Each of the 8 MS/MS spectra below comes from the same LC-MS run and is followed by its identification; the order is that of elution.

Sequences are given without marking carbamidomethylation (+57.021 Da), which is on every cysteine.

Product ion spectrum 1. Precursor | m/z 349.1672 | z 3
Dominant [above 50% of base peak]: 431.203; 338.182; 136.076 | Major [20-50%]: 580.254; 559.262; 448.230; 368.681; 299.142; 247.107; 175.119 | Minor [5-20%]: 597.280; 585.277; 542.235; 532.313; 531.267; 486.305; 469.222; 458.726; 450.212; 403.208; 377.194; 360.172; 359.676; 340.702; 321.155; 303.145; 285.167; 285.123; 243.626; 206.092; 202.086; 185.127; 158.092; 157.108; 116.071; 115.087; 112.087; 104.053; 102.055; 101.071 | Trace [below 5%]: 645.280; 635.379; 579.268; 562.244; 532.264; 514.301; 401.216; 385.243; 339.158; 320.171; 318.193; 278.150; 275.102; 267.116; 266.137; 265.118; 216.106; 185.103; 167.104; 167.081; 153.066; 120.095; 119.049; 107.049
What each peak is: 175.119 [y1 +R], 338.182 [y2 +Y], 469.222 [y3 +M], 597.280 [y4 +Q], 299.142 [y4^2+], 377.194 [y5^2+ +R], 458.726 [y6^2+ +Y], 157.108 [y1-H2O], 158.092 [y1-NH3], 320.171 [y2-H2O], 321.155 [y2-NH3], 579.268 [y4-H2O], 580.254 [y4-NH3], 368.681 [y5-NH3^2+], 450.212 [y6-NH3^2+], 275.102 [b2-H2O], 431.203 [b3-H2O], 216.106 [b3-H2O^2+], 559.262 [b4-H2O], 102.055 [a1], 265.118 [a2], 285.167 [int(RQ)], 448.230 [int(YRQ)], 101.071 [immonium Q], 104.053 [immonium M], 112.087 [immonium R-NH3], 136.076 [immonium Y]
Putative peptide: EYRQMYR
ID confidence: 99%
Elemental formula: C45H68N14O13S
From protein: Large ribosomal subunit protein uL30 (RPL7, P18124)
Precursor neutral mass: 1044.480 Da
Stretches of unproven order: none

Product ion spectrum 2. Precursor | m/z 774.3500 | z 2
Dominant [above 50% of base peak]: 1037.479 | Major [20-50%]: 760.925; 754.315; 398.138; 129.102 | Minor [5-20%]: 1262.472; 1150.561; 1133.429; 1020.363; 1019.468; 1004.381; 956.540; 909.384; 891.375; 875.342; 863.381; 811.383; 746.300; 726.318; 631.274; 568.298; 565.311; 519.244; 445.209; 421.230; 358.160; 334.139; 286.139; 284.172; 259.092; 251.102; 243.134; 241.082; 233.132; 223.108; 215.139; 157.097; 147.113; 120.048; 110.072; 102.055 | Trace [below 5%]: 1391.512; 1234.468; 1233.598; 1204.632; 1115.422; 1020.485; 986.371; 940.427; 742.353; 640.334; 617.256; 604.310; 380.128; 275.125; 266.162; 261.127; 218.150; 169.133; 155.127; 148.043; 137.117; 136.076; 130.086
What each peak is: 147.113 [y1 +K], 284.172 [y2 +H], 421.230 [y3 +H], 568.298 [y4 +F], 811.383 [y6 +NE], 940.427 [y7 +E], 1037.479 [y8 +P], 519.244 [y8^2+], 1150.561 [y9 +I], 251.102 [b2 +SY], 398.138 [b3 +M(+15.99)], 129.102 [y1-H2O], 130.086 [y1-NH3], 266.162 [y2-H2O], 1019.468 [y8-H2O], 1233.598 [y10-CH4SO], 334.139 [b3-CH4SO], 380.128 [b3-H2O], 223.108 [a2], 742.353 [p-CH4SO^2+], 617.256 [int(PENEF)], 754.315 [int(PENEFH)], 102.055 [immonium E], 110.072 [immonium H], 136.076 [immonium Y]
Putative peptide: SYM(+15.99)IPENEFHHK
ID confidence: 99%
Elemental formula: C69H98N18O21S
From protein: THO complex subunit 2 (THOC2, Q8NI27)
Precursor neutral mass: 1546.685 Da
Stretches of unproven order: S1-Y2, N7-E8

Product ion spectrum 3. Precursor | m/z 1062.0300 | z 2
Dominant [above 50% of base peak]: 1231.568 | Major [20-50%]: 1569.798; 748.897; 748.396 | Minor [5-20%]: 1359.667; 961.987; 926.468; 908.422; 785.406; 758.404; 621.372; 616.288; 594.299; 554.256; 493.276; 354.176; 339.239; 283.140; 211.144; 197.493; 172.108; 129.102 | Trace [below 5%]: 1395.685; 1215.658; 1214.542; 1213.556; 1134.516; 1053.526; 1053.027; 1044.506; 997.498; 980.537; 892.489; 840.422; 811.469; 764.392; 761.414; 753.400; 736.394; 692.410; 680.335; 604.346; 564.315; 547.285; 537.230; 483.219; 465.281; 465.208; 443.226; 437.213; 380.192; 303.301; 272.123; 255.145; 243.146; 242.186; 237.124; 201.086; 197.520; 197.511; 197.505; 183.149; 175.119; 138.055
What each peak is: 175.119 [y1 +R], 594.299 [y5], 908.422 [y8 +GQE], 1134.516 [y10 +PE], 1231.568 [y11 +P], 616.288 [y11^2+], 1359.667 [y12 +K], 680.335 [y12^2+], 1569.798 [y14 +PL], 785.406 [y14^2+], 926.468 [y17^2+ +PGQ], 961.987 [y18^2+ +A], 201.086 [b2 +AE], 272.123 [b3 +A], 554.256 [b6 +PGQ], 764.392 [b8 +PL], 892.489 [b9 +K], 1213.556 [y11-H2O], 1214.542 [y11-NH3], 840.422 [y15-H2O^2+], 537.230 [b6-NH3], 736.394 [a8], 1053.027 [p-H2O^2+], 183.149 [int(PL-CO)], 211.144 [int(PL)], 242.186 [int(LK)], 283.140 [int(PGQ)], 339.239 [int(PLK)], 354.176 [int(APGQ)], 380.192 [int(PGQP)], 493.276 [int(PGQPL)], 621.372 [int(PGQPLK)], 1053.526 [p-H2O^2+ isotope]
Putative peptide: AEAPGQPLKPPEGQEGFSQR
ID confidence: 90%
Elemental formula: C92H143N27O31
From protein: Zinc finger protein 629 (ZNF629, Q9UEG4)
Precursor neutral mass: 2122.045 Da
Stretches of unproven order: A1-E2, P4-Q6, P7-L8, P11-E12, G13-E15, G16-Q19

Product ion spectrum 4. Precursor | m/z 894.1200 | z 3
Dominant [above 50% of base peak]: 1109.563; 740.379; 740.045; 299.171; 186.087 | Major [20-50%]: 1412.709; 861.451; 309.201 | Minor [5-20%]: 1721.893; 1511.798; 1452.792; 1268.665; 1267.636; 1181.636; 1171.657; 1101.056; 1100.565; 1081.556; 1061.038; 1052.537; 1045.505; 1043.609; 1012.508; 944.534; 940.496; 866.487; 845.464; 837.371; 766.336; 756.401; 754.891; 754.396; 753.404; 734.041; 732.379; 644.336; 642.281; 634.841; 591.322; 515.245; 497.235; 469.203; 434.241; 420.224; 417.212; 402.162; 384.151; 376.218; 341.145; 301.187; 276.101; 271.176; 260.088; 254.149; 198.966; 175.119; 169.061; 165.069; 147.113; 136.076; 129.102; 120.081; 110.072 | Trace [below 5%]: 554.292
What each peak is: 147.113 [y1 +K], 376.218 [y3 +QT], 644.336 [y6 +PNG], 1181.636 [y12], 591.322 [y12^2+], 1268.665 [y13 +S], 634.841 [y13^2+], 1452.792 [y15 +AL], 1721.893 [y18 +PGD], 861.451 [y18^2+], 1012.508 [y21^2+ +SNT], 1061.038 [y22^2+ +P], 1109.563 [y23^2+ +P], 186.087 [b2 +AN], 299.171 [b3 +L], 129.102 [y1-H2O], 1100.565 [y23-H2O^2+], 1101.056 [y23-NH3^2+], 169.061 [b2-NH3], 271.176 [a3], 341.145 [int(PGDA)], 497.235 [int(PPSNT)], 136.076 [immonium Y]
Putative peptide: ANLYPPSNTPGDALSPGGGLRPNGQTK at M+1
ID confidence: 90%
Elemental formula: C115H183N35O39
From protein: Egl nine homolog 1 (EGLN1, Q9GZT9)
Precursor neutral mass: 2679.338 Da (M+1 peak)
Stretches of unproven order: A1-N2, S7-T9, P10-D12, A13-L14, P16-R21, P22-G24, Q25-T26

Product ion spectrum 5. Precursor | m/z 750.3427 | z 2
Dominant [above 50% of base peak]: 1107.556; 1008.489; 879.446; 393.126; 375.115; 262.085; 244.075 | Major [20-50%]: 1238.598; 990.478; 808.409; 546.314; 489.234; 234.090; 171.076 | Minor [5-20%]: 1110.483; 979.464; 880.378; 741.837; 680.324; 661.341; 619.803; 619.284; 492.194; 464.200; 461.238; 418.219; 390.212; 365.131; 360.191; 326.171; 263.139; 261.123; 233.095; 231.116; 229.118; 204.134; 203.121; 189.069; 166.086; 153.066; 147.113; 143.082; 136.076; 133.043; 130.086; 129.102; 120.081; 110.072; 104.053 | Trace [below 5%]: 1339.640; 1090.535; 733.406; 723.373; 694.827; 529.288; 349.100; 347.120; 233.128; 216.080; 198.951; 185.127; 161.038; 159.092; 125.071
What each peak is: 147.113 [y1 +K], 204.134 [y2 +G], 390.212 [y3 +W], 546.314 [y4 +R], 661.341 [y5 +D], 808.409 [y6 +F], 879.446 [y7 +A], 1008.489 [y8 +E], 1107.556 [y9 +V], 1238.598 [y10 +M], 619.803 [y10^2+], 1339.640 [y11 +T], 262.085 [b2 +CT], 393.126 [b3 +M], 492.194 [b4 +V], 129.102 [y1-H2O], 130.086 [y1-NH3], 529.288 [y4-NH3], 990.478 [y8-H2O], 1090.535 [y9-NH3], 244.075 [b2-H2O], 375.115 [b3-H2O], 133.043 [a1], 234.090 [a2], 365.131 [a3], 464.200 [a4], 203.121 [int(MV-CO)], 229.118 [int(VE)], 231.116 [int(MV)], 233.095 [int(TM)], 104.053 [immonium M], 120.081 [immonium F], 159.092 [immonium W]
Putative peptide: CTMVEAFDRWGK
ID confidence: 99%
Elemental formula: C65H98N18O19S2
From protein: General transcription factor 3C polypeptide 1 (GTF3C1, Q12789)
Precursor neutral mass: 1498.671 Da
Stretches of unproven order: none

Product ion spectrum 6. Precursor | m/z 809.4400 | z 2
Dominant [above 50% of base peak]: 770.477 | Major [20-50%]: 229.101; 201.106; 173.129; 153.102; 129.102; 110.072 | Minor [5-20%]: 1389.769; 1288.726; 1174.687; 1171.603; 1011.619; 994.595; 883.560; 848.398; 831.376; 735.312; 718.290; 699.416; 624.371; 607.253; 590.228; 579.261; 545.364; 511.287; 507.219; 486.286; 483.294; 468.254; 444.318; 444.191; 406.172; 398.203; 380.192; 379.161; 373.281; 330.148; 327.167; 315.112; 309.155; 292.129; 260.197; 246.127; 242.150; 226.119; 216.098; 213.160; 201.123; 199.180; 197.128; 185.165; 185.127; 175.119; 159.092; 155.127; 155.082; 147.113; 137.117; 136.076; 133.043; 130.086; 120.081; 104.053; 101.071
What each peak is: 147.113 [y1 +K], 260.197 [y2 +L], 373.281 [y3 +L], 444.318 [y4 +A], 545.364 [y5 +T], 770.477 [y7 +PQ], 883.560 [y8 +I], 1011.619 [y9 +Q], 1174.687 [y10 +Y], 1288.726 [y11 +N], 1389.769 [y12 +T], 229.101 [b2 +PM], 330.148 [b3 +T], 444.191 [b4 +N], 607.253 [b5 +Y], 735.312 [b6 +Q], 848.398 [b7 +I], 129.102 [y1-H2O], 130.086 [y1-NH3], 994.595 [y9-NH3], 590.228 [b5-NH3], 718.290 [b6-NH3], 831.376 [b7-NH3], 201.106 [a2], 579.261 [a5], 185.127 [int(AL)], 216.098 [int(TN)], 226.119 [int(PQ)], 242.150 [int(QI)], 292.129 [int(YQ)], 309.155 [int(PQT-H2O)], 327.167 [int(PQT)], 379.161 [int(TNY)], 398.203 [int(PQTA)], 406.172 [int(NYQ)], 507.219 [int(TNYQ)], 511.287 [int(PQTAL)], 624.371 [int(PQTALL)], 101.071 [immonium Q], 104.053 [immonium M], 136.076 [immonium Y]
Putative peptide: PMTNYQIPQTALLK
ID confidence: 99%
Elemental formula: C73H120N18O21S
From protein: Vacuolar protein sorting-associated protein 52 homolog (VPS52, Q8N1B4)
Precursor neutral mass: 1616.865 Da
Stretches of unproven order: P1-M2, P8-Q9

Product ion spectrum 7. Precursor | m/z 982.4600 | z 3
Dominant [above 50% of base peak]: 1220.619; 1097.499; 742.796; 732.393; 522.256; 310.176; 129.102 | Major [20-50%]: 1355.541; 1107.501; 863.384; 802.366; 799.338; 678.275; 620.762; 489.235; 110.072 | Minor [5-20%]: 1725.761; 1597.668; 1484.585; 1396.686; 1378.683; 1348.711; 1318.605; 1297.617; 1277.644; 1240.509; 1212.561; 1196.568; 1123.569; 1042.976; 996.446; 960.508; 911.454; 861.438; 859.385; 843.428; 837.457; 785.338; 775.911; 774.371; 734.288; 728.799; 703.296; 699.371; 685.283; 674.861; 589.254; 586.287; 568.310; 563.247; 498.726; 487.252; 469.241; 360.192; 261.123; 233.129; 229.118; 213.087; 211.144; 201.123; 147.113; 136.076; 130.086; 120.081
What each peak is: 147.113 [y1 +K], 310.176 [y2 +Y], 522.256 [y4 +PD], 732.393 [y6 +PL], 861.438 [y7 +E], 960.508 [y8 +V], 1123.569 [y9 +Y], 1220.619 [y10 +P], 1348.711 [y11 +K], 674.861 [y11^2+], 589.254 [b4], 703.296 [b5 +N], 802.366 [b6 +V], 859.385 [b7 +G], 996.446 [b8 +H], 498.726 [b8^2+], 563.247 [b9^2+ +E], 1240.509 [b10 +D], 620.762 [b10^2+], 1355.541 [b11 +D], 678.275 [b11^2+], 1484.585 [b12 +E], 742.796 [b12^2+], 1597.668 [b13 +L], 799.338 [b13^2+], 1725.761 [b14 +K], 863.384 [b14^2+], 1042.976 [b17^2+ +PYV], 1107.501 [b18^2+ +E], 1212.561 [b20^2+ +PL], 1318.605 [b22^2+ +PD], 129.102 [y1-H2O], 130.086 [y1-NH3], 843.428 [y7-H2O], 685.283 [b5-H2O], 785.338 [b6-NH3], 734.288 [b12-NH3^2+], 774.371 [a6], 201.123 [int(VE-CO)], 211.144 [int(PL)], 213.087 [int(PD)], 229.118 [int(VE)], 233.129 [int(PY-CO)], 261.123 [int(PY)], 360.192 [int(PYV)], 489.235 [int(PYVE)], 586.287 [int(PYVEP)], 699.371 [int(PYVEPL)], 110.072 [immonium H], 136.076 [immonium Y]
Putative peptide: DRWMNVGHEDDELKPYVEPLPDYK
ID confidence: 99%
Elemental formula: C132H193N33O42S
From protein: Serine/threonine-protein kinase MARK2 (MARK2, Q7KZI7)
Precursor neutral mass: 2944.358 Da
Stretches of unproven order: D1-M4, P19-L20, P21-D22

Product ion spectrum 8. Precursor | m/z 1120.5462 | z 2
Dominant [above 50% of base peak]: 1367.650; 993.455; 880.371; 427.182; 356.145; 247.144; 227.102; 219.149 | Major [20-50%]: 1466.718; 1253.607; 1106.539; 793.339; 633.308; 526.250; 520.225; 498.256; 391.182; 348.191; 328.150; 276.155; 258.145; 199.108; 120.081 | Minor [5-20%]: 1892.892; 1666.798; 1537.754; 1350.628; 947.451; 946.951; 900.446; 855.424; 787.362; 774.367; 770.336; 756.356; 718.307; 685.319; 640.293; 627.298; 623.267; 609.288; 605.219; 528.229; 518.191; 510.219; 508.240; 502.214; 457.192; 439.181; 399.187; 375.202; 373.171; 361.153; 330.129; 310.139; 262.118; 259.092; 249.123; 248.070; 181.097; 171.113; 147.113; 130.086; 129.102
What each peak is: 147.113 [y1 +K], 276.155 [y2 +E], 391.182 [y3 +D], 520.225 [y4 +E], 633.308 [y5 +L], 793.339 [y6 +C], 880.371 [y7 +S], 993.455 [y8 +L], 1106.539 [y9 +I], 1253.607 [y10 +F], 1367.650 [y11 +N], 1466.718 [y12 +V], 1537.754 [y13 +A], 1666.798 [y14 +E], 1892.892 [y16 +PE], 946.951 [y16^2+], 247.144 [b2 +VF], 348.191 [b3 +T], 774.367 [b7], 129.102 [y1-H2O], 130.086 [y1-NH3], 258.145 [y2-H2O], 373.171 [y3-H2O], 502.214 [y4-H2O], 1350.628 [y11-NH3], 685.319 [b6-H2O], 756.356 [b7-H2O], 855.424 [b8-H2O], 219.149 [a2], 171.113 [int(AV)], 181.097 [int(TP-H2O)], 199.108 [int(TP)], 227.102 [int(PE)], 248.070 [int(SC)], 249.123 [int(FT)], 259.092 [int(EE)], 262.118 [int(NF)], 310.139 [int(TPE-H2O)], 328.150 [int(TPE)], 330.129 [int(EEA)], 356.145 [int(PEE)], 361.153 [int(LSC)], 375.202 [int(NFI)], 427.182 [int(PEEA)], 457.192 [int(TPEE)], 518.191 [int(CLED)], 526.250 [int(PEEAV)], 640.293 [int(PEEAVN)], 120.081 [immonium F], 947.451 [y16^2+ isotope]
Putative peptide: VFTPEEAVNFILSCLEDEK
ID confidence: 99%
Elemental formula: C100H154N22O34S
From protein: Integrin-linked kinase-associated serine/threonine phosphatase 2C (ILKAP, Q9H0C8)
Precursor neutral mass: 2239.078 Da
Stretches of unproven order: V1-F2, P4-E5

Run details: This sample is of Homo sapiens origin. Sample details: strain: HEK293; material: cells; extract: total proteome; method: SILAC labelling; fraction: 03. The sample was digested using trypsin. Fragmentation mode: HCD.